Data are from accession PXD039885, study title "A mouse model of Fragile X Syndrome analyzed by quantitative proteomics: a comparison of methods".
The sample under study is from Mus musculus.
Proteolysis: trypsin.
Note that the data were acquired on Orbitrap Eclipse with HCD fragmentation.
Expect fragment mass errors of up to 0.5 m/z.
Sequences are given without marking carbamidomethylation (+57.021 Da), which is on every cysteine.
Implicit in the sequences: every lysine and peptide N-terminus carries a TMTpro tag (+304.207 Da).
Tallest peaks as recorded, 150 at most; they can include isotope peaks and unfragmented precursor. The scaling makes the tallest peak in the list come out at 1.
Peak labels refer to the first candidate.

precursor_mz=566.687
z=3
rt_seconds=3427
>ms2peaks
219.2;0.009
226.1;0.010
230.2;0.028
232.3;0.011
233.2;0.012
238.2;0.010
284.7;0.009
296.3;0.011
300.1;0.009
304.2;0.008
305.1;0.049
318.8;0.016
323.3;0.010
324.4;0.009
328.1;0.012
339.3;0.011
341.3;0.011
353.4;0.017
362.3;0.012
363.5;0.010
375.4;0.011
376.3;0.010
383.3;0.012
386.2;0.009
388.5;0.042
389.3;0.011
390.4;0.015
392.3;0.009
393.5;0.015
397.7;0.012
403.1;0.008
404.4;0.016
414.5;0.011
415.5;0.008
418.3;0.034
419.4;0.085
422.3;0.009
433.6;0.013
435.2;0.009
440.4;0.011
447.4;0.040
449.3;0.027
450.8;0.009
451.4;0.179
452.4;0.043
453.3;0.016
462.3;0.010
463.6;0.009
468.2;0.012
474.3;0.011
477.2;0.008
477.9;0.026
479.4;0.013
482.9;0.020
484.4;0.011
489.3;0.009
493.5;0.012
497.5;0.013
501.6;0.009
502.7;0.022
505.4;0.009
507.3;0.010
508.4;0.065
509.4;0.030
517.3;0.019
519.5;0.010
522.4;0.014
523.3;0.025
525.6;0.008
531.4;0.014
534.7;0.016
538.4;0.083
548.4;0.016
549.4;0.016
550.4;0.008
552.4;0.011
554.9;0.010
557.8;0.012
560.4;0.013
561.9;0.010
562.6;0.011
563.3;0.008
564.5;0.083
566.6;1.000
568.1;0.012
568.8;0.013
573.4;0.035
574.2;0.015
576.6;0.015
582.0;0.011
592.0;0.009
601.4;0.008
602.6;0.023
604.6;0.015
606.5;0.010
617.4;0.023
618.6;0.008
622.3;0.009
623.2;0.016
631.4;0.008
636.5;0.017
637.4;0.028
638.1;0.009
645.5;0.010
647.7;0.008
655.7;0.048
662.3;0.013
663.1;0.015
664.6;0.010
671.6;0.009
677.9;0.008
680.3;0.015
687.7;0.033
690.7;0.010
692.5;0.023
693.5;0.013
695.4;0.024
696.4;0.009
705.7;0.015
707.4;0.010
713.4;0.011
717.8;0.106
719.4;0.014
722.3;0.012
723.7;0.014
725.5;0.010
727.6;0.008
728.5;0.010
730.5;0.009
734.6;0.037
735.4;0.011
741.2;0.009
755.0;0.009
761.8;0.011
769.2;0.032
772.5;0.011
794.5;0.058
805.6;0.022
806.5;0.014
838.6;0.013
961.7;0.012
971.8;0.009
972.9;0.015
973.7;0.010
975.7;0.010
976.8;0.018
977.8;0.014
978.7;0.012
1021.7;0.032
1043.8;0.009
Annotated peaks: b6++ = 447.4, y1 = 451.4, b7++ = 482.9, b2 = 523.3, y2 = 564.5, b3 = 636.5, y4 = 734.6, y4 13C = 735.4, b5 = 794.5, y5 = 805.6, y5 13C = 806.5, y7 = 975.7, b8 = 1021.7
Best match: M(+15.99)AISAVAGILK (prob. 0.99)
Modifications: oxidation on M1; Share of listed intensity explained: 15%; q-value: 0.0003; Species: Mus musculus; Observed mass: 1697.039 Da; Stretches of unproven order: M1-A2